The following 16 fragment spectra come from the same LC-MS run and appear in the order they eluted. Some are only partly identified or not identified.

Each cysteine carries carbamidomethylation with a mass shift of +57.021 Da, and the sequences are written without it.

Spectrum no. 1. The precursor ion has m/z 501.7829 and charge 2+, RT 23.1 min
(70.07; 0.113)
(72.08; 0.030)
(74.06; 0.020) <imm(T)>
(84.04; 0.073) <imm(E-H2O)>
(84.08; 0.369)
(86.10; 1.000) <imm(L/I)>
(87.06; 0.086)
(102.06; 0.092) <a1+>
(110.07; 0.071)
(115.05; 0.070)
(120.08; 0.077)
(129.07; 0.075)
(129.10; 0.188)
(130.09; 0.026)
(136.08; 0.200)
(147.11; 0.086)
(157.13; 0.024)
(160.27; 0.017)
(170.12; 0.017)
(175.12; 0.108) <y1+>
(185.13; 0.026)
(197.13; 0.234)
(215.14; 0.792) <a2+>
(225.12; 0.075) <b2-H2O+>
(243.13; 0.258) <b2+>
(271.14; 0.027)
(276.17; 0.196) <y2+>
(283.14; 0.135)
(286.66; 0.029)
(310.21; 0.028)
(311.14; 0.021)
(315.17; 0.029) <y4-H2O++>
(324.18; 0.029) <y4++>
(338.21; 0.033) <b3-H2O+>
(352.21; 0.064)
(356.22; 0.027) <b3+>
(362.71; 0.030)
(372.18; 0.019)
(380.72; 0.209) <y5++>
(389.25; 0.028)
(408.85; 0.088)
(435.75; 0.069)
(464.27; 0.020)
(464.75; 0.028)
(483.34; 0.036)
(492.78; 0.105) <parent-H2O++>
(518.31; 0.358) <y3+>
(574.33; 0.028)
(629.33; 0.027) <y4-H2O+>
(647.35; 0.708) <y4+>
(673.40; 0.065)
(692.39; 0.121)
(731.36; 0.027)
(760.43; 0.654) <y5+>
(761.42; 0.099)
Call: EIIEK[GG]TR (confidence 80%)

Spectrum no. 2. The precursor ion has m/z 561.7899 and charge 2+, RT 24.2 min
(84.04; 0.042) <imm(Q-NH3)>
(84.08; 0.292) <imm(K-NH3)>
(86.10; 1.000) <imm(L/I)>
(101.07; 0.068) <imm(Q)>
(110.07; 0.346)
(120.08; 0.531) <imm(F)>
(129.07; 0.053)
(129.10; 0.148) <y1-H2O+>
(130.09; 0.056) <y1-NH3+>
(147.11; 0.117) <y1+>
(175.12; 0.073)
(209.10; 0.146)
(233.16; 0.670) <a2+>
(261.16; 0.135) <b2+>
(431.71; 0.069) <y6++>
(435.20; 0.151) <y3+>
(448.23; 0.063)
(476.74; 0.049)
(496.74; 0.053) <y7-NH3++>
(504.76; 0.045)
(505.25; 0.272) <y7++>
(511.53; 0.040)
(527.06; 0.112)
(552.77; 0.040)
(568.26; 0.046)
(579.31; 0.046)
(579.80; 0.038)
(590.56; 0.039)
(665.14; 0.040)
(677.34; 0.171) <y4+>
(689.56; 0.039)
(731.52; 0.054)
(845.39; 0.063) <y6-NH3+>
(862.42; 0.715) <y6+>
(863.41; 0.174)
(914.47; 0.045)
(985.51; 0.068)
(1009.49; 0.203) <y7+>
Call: IFGQK[GG]CQK (confidence 80%)

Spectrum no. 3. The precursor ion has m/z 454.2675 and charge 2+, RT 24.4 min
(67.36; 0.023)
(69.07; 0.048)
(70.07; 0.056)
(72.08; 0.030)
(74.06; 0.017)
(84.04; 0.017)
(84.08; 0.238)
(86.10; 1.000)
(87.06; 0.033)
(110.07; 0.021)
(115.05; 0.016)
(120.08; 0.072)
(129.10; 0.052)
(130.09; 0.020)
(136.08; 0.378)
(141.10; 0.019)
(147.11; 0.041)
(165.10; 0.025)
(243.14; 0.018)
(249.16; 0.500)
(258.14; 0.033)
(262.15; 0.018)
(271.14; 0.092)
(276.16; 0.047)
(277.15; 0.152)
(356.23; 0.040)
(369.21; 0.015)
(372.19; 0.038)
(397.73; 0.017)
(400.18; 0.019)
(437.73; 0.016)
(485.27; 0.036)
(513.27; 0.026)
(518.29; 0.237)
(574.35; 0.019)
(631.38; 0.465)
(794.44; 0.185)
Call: none found

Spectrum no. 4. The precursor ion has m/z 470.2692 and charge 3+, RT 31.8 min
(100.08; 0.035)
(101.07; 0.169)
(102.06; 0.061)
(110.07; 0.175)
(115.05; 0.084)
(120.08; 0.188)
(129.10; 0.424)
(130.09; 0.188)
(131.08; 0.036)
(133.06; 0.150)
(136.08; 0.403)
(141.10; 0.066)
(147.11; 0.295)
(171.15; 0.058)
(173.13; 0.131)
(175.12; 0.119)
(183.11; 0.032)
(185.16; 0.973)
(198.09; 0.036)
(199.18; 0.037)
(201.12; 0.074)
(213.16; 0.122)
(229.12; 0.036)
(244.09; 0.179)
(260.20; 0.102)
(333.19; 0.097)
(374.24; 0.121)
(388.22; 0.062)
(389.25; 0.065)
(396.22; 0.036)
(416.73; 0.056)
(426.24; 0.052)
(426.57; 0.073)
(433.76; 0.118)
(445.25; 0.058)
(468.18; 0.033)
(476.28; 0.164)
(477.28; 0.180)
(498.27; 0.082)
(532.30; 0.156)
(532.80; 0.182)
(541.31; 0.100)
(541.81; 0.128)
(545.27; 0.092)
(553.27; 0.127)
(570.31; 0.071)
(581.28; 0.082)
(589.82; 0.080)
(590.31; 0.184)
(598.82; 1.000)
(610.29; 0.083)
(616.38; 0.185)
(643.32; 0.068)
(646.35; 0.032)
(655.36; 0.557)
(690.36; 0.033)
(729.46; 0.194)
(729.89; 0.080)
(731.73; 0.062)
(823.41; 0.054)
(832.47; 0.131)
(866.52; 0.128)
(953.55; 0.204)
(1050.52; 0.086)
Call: none found

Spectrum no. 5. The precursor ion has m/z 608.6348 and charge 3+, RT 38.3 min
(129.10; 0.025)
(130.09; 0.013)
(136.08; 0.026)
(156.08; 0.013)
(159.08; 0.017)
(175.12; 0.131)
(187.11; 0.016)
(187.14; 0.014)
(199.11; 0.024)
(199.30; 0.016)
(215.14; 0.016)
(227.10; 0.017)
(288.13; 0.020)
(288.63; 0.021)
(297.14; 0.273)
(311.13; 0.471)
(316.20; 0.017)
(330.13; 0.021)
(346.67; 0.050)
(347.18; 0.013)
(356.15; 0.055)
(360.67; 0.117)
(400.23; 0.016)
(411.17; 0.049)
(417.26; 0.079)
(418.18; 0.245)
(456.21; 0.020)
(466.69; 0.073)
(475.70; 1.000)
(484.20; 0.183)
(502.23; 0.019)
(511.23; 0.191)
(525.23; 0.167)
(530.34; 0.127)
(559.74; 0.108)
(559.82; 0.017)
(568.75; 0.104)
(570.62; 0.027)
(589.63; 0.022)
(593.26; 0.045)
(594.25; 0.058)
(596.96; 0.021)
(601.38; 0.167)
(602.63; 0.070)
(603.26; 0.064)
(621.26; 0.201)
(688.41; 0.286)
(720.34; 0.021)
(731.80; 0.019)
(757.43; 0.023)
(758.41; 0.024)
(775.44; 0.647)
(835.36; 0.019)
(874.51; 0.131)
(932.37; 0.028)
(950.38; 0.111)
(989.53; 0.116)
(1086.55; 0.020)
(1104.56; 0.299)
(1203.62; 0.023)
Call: no confident match

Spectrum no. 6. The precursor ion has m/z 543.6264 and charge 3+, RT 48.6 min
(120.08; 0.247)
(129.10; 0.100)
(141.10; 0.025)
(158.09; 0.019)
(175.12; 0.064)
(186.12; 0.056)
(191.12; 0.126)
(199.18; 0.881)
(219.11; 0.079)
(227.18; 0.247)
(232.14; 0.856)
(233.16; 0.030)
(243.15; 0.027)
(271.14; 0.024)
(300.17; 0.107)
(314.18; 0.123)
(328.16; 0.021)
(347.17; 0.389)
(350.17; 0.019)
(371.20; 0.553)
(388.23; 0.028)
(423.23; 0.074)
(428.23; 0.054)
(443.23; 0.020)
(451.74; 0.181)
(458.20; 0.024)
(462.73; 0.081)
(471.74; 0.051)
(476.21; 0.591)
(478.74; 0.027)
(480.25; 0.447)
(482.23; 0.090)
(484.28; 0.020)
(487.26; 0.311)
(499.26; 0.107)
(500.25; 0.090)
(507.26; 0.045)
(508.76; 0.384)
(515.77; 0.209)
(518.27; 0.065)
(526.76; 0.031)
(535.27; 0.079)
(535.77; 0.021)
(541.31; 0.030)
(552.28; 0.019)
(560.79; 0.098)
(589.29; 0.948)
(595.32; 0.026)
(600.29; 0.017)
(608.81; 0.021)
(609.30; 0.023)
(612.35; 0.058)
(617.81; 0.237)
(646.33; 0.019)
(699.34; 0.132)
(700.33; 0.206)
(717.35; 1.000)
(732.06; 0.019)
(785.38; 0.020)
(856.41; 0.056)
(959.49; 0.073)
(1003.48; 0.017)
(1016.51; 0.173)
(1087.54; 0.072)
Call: none found

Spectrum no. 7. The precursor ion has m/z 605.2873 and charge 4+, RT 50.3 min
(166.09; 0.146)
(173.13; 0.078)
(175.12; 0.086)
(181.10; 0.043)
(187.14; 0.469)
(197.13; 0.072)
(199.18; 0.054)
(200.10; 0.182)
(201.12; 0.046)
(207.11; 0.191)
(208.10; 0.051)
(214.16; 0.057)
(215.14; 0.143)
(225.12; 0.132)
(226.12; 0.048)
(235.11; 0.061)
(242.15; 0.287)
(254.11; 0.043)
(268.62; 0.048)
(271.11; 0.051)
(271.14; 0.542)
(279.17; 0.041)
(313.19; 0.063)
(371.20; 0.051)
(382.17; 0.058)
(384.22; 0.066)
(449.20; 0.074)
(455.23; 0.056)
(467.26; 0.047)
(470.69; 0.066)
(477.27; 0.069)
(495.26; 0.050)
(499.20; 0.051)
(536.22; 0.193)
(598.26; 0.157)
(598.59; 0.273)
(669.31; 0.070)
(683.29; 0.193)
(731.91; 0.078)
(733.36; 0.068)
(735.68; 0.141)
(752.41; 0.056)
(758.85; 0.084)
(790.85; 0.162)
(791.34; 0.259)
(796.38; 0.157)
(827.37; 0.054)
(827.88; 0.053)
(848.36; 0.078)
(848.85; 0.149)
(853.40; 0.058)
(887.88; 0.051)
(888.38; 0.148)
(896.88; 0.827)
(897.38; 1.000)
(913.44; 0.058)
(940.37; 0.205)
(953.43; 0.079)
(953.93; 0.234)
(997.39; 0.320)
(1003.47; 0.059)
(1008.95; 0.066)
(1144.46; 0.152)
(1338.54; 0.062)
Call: unidentified

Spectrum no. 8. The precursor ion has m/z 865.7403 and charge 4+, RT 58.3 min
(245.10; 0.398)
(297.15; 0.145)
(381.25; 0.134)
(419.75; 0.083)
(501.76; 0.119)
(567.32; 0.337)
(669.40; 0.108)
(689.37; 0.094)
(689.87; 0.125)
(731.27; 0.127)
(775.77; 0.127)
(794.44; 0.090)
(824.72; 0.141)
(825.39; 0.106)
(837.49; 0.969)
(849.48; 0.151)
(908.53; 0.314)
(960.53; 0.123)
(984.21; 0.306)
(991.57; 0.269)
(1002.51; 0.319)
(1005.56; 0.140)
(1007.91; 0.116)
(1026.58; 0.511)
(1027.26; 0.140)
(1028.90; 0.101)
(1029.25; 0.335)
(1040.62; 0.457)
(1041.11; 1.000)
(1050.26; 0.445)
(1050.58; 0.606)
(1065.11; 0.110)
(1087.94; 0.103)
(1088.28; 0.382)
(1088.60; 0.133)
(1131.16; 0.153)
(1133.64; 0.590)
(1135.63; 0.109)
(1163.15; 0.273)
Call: unidentified

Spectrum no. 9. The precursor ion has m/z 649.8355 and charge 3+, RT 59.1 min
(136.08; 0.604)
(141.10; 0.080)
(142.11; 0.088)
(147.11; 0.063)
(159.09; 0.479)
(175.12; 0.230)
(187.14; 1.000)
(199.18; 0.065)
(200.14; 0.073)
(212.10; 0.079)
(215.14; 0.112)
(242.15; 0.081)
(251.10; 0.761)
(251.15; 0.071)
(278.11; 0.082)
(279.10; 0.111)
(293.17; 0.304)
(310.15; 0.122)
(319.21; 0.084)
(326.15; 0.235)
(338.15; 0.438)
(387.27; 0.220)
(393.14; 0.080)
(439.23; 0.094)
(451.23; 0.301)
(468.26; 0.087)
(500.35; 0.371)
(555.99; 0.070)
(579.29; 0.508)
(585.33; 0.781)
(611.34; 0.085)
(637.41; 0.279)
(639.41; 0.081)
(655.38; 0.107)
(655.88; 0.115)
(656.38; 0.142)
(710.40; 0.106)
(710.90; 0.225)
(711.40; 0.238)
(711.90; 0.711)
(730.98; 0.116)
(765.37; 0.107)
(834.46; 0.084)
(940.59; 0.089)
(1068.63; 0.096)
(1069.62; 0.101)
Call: unknown

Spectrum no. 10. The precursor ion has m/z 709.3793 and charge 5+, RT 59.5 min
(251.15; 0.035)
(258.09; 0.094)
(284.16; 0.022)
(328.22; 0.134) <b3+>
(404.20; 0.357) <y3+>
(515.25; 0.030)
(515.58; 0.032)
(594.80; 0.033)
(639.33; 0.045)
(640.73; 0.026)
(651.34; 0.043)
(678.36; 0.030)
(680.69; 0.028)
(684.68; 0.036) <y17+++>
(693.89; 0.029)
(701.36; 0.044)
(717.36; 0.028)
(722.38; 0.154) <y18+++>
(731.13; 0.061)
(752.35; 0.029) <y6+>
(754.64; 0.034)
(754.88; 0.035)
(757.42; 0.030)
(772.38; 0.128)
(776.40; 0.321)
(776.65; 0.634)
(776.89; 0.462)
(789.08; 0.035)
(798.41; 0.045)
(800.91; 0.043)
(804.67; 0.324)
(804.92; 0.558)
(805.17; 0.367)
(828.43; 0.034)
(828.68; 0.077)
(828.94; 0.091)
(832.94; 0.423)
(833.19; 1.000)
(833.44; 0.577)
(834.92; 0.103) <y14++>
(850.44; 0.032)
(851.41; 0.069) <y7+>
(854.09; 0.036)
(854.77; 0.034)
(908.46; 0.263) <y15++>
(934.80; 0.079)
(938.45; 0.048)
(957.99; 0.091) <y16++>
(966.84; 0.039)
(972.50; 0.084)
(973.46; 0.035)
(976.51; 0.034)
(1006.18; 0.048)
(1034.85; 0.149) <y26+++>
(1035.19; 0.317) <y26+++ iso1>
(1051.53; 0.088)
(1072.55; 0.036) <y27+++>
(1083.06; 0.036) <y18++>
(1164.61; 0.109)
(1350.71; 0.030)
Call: TLLISTLHRPMDLHVFHALRQPDVPNHPCK (confidence 90%)

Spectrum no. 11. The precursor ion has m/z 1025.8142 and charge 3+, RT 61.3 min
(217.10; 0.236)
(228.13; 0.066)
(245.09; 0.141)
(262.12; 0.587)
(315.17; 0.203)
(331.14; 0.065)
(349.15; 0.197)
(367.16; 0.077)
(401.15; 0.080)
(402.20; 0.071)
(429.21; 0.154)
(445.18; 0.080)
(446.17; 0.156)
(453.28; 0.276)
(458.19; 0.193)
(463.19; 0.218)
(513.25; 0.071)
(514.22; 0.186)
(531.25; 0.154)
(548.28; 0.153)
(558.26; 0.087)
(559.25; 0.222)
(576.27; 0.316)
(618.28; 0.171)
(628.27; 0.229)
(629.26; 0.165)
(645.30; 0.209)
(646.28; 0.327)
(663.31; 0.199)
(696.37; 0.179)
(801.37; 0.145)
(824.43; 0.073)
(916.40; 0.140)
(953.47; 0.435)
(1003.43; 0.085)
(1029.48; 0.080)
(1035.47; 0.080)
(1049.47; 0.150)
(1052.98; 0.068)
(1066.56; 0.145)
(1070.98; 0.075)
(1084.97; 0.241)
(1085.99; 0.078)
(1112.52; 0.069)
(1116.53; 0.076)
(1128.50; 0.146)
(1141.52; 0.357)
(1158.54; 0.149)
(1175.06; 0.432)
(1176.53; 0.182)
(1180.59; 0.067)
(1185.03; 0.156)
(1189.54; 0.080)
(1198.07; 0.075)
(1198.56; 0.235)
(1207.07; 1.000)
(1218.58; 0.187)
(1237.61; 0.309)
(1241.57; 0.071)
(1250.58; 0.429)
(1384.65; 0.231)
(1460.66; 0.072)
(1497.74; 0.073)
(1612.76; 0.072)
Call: not identified

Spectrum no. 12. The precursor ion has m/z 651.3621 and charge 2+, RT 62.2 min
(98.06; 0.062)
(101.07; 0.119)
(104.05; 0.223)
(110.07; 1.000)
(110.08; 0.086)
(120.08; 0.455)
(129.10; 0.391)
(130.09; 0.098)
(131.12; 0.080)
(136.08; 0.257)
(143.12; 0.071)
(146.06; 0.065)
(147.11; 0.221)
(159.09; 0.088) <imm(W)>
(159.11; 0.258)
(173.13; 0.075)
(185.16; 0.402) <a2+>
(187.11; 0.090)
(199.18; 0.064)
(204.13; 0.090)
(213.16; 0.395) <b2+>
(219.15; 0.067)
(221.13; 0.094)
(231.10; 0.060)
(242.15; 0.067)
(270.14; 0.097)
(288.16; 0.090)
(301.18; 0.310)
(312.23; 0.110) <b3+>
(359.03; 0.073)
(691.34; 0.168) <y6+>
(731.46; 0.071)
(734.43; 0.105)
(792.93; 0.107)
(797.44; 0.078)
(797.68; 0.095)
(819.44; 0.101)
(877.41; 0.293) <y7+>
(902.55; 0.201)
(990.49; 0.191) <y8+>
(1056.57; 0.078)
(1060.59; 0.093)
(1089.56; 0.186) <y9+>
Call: VIVLWTANTER (confidence 70%)

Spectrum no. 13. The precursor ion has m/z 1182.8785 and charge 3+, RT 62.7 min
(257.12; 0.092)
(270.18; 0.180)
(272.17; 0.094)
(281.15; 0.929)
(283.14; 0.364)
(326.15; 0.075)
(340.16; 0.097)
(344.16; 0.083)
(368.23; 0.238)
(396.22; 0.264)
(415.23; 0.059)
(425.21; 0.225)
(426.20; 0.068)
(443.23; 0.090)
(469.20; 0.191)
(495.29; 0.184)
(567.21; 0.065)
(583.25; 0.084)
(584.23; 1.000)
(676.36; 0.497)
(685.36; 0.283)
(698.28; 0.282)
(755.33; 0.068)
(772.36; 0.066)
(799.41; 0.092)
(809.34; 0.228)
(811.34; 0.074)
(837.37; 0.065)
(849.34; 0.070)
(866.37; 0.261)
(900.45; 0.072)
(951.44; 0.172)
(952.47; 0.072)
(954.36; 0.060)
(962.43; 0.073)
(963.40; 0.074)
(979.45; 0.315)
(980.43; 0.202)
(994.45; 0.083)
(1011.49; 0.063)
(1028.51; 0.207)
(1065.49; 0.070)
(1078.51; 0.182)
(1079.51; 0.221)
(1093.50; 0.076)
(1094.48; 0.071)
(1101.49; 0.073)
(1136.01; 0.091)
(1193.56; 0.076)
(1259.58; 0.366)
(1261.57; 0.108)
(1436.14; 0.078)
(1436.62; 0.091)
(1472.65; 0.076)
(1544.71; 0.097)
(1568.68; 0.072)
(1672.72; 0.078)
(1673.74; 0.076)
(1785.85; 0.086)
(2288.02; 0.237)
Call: no confident match

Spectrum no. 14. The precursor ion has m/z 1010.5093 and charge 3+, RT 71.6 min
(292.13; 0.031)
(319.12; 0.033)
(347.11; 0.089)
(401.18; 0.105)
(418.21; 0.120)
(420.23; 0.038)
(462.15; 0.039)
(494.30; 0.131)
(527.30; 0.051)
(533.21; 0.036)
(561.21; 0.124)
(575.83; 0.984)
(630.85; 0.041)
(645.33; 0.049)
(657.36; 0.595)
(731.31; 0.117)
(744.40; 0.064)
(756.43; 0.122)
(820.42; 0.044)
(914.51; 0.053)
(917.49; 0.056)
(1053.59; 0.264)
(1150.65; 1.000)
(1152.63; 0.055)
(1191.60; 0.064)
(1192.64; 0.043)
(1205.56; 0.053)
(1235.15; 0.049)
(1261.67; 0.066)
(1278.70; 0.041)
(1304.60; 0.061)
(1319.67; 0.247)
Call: no confident match

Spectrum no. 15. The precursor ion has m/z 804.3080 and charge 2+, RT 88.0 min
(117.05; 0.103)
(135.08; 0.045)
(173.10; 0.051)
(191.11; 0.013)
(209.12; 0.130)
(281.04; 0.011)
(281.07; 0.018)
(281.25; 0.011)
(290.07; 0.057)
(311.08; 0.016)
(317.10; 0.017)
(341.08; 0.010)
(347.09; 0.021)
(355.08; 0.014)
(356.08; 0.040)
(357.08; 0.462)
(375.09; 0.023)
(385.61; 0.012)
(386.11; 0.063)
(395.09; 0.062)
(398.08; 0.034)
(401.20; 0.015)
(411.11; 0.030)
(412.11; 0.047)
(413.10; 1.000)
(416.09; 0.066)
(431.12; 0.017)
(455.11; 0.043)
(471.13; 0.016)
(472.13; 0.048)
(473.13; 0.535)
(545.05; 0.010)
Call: none found

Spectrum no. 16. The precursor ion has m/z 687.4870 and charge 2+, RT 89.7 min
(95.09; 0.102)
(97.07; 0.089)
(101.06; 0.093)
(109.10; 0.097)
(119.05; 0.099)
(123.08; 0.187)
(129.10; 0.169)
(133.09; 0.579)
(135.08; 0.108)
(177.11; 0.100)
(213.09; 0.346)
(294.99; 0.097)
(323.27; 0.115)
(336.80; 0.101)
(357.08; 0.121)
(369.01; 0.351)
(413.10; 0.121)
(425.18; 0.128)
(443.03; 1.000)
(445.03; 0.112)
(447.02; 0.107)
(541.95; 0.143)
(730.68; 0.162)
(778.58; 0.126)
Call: unassigned

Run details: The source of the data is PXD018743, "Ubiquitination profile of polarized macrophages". Species of origin: Mus musculus. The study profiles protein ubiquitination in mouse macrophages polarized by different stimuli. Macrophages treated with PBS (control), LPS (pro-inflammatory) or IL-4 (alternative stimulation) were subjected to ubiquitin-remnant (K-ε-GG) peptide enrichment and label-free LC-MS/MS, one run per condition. Conditions of this sample: material: macrophages; treatment: lipopolysaccharide; extract: K-ε-GG ubiquitin remnant peptide enrichment. Proteolysis: trypsin. Instrument used: Q Exactive. Fragmentation used: HCD.